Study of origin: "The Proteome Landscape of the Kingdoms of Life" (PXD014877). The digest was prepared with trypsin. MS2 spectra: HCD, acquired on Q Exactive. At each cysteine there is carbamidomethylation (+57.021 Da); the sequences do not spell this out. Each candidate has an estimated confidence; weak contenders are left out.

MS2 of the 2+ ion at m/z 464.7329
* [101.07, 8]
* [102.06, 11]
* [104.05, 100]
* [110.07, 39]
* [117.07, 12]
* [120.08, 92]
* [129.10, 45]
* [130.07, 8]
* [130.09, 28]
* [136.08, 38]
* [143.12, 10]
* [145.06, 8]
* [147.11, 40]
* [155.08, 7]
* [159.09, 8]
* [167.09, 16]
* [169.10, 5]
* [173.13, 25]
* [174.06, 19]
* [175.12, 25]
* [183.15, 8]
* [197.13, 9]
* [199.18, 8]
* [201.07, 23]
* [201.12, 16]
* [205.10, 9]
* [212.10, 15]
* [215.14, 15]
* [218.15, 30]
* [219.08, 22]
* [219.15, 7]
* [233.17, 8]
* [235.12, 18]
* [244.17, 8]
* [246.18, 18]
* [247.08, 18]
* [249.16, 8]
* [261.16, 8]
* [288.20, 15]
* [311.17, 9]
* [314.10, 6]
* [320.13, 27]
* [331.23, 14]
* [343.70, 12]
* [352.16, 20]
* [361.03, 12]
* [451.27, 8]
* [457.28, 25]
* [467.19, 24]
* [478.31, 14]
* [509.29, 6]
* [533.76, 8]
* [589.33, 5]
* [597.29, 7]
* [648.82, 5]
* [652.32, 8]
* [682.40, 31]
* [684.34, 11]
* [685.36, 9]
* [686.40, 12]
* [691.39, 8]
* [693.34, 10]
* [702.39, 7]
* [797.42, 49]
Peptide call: MDGFFIAK
Confidence: 0.99
Other possibilities: none
Modifications: none
Chemical formula: C44H65N9O11S
Mass error: -1.3 ppm
Share of listed intensity explained: 50%
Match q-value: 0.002
Observed mass: 927.451 Da
Peptide ends: one end was not made by the enzyme
Residues the ladder does not order: G3-F4
Annotated peaks: immonium M at 104.05; immonium F at 120.08; y1-H2O at 129.10; y1-NH3 at 130.09; y1 at 147.11; y2-NH3 at 201.12; y2 at 218.15; a2 at 219.08; b2 at 247.08; DGF internal at 320.13; y3 at 331.23; GFF internal at 352.16; DGFF internal at 467.19; y4 at 478.31; y6 at 682.40; y7 at 797.42